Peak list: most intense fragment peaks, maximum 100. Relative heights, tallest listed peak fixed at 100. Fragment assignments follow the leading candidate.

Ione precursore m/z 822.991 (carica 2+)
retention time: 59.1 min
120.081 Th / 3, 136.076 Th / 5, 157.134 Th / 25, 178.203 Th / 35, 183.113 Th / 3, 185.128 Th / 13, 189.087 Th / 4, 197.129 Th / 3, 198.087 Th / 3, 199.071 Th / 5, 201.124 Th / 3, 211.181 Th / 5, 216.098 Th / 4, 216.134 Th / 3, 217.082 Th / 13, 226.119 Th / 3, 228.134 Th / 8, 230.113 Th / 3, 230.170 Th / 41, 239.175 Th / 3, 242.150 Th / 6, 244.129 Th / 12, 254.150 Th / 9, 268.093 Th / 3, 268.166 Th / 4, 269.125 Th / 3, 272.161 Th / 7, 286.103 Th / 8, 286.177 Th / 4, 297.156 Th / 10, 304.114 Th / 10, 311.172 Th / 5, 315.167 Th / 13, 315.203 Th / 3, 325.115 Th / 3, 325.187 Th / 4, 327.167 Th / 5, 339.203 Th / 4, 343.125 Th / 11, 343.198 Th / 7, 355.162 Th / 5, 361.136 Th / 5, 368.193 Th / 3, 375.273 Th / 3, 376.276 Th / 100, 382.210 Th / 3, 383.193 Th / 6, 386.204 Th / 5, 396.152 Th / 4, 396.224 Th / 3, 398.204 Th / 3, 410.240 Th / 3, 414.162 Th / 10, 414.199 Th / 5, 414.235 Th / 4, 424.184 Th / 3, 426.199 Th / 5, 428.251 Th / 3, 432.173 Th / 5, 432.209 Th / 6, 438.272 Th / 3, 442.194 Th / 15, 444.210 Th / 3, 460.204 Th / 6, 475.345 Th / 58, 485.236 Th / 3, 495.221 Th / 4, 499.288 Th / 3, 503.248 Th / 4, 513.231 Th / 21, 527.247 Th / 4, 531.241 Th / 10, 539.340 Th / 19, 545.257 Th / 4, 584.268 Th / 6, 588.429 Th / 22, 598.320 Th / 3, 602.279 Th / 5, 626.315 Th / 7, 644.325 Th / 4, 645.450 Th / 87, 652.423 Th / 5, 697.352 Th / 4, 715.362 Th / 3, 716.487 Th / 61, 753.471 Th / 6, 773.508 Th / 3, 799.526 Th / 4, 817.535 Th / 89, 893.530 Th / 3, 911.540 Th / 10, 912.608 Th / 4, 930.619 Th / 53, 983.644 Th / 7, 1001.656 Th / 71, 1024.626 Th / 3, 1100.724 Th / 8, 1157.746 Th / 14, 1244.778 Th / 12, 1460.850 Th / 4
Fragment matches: 376.276 -> y1, 475.345 -> y2, 588.429 -> y3, 645.450 -> y4, 716.487 -> y5, 817.535 -> y6, 930.619 -> y7, 1001.656 -> y8, 1100.724 -> y9, 1157.746 -> y10, 1244.778 -> y11, 1460.850 -> y13, 185.128 -> b2, 272.161 -> b3, 545.257 -> b6, 644.325 -> b7, 715.362 -> b8, 799.526 -> y6-H2O, 912.608 -> y7-H2O, 983.644 -> y8-H2O, 254.150 -> b3-H2O, 383.193 -> b4-H2O, 527.247 -> b6-H2O, 626.315 -> b7-H2O, 697.352 -> b8-H2O, 157.134 -> a2, 183.113 -> IS-H2O internal, 189.087 -> SE-CO internal, 199.071 -> SE-H2O internal, 201.124 -> IS internal, 217.082 -> SE internal, 226.119 -> SGV-H2O internal, 228.134 -> GVA internal, 230.113 -> TAG internal, 242.150 -> AGL internal, 244.129 -> SGV internal, 268.166 -> ALT-H2O internal, 286.103 -> SES-H2O internal, 286.177 -> ALT internal, 304.114 -> SES internal, 315.167 -> SGVA internal, 343.198 -> LTAG internal, 361.136 -> SESG internal, 230.170 -> whole tag
Possible sequences: {"AISESGVALTAGLVK[TMT6plex]": 0.99}
PTMs: a TMT 6/10/11-plex tag on K15
Monoisotopic mass: 1643.9661 Da
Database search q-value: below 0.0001
Protein: Carboxylesterase 1E (Ces1e, Q64176)
Protein positions: 244-258
Precursor neutral mass: 1643.967 Da
Residues the ladder does not order: A1-I2

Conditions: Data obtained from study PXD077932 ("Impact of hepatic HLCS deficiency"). In terms of species, the sample is from Mus musculus. The sample: run type: fraction series; material: liver; genotype: Hlcs floxed; time: 24 h fasted; tmt mix: eGFP-injected control and iCre-injected Hlcs liver knockout; fraction: 3. Cleaved with trypsin. Spectra were recorded on Orbitrap Fusion Lumos using HCD fragmentation.